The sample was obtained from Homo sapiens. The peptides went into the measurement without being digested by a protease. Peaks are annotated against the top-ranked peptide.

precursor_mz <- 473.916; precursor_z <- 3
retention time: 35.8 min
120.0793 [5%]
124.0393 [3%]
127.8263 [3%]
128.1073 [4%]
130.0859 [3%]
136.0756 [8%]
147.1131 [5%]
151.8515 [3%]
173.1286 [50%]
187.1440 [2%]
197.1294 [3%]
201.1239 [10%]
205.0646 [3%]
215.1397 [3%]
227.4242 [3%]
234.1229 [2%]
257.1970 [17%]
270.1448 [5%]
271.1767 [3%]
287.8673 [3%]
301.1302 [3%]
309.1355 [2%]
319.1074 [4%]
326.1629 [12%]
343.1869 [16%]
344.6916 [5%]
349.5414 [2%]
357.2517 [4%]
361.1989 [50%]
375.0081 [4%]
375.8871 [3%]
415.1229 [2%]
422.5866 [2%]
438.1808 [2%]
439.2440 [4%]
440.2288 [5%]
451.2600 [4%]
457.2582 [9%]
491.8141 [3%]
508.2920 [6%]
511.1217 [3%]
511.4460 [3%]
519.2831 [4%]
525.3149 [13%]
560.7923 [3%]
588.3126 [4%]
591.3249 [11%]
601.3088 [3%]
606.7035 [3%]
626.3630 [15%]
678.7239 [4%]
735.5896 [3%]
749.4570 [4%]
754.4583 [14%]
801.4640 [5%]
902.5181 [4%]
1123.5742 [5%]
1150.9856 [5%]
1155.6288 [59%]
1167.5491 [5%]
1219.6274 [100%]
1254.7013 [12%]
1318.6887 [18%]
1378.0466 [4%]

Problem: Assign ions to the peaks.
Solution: 215.1397: y2 +PV | 525.3149: y5 +PRG | 626.3630: y6 +T | 754.4583: y7 +K | 508.2920: y9^2+ +NF | 1219.6274: y11 +GM(ox) | 1318.6887: y12 +V | 201.1239: b2 +TV | 197.1294: y2-H2O | 1155.6288: y11-CH4SO | 601.3088: y11-H2O^2+ | 1254.7013: y12-CH4SO | 173.1286: a2 | 205.0646: int GM(ox) | 319.1074: int GM(ox)N | 120.0793: immonium F

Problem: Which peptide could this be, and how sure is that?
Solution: {"TVGM(ox)NFKTPRGPV": "99%"}